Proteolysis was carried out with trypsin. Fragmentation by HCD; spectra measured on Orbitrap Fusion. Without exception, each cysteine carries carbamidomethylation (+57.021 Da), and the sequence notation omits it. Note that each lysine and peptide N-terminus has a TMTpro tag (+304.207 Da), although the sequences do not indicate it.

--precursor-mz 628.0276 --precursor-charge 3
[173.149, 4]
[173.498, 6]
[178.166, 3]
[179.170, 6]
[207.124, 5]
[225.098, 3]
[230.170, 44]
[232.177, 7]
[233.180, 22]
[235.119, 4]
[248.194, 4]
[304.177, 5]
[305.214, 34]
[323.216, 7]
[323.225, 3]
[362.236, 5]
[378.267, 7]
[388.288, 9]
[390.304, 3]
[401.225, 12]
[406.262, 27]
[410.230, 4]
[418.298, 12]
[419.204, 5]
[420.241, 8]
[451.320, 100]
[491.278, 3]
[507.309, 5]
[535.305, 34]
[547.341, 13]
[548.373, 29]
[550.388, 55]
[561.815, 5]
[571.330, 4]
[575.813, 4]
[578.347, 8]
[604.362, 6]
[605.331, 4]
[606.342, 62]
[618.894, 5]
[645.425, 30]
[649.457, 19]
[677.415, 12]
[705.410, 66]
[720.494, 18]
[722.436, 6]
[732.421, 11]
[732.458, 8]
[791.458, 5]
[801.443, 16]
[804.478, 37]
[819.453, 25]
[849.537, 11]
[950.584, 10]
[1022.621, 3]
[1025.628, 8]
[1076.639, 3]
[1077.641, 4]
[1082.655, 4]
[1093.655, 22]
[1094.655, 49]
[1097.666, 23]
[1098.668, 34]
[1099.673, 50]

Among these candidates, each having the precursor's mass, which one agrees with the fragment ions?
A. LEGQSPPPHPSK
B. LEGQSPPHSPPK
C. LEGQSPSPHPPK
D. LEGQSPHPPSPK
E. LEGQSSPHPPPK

The answer is B.

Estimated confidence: very strong, 99%
Annotated peaks: 305.214 (whole tag), 323.216 (y3++), 390.304 (a1), 418.298 (b1), 419.204 (SPPH internal), 451.320 (y1), 547.341 (b2), 548.373 (y2), 575.813 (b8++), 604.362 (b3), 645.425 (y3), 732.421 (b4), 732.458 (y4), 791.458 (a5), 801.443 (b5-H2O), 819.453 (b5)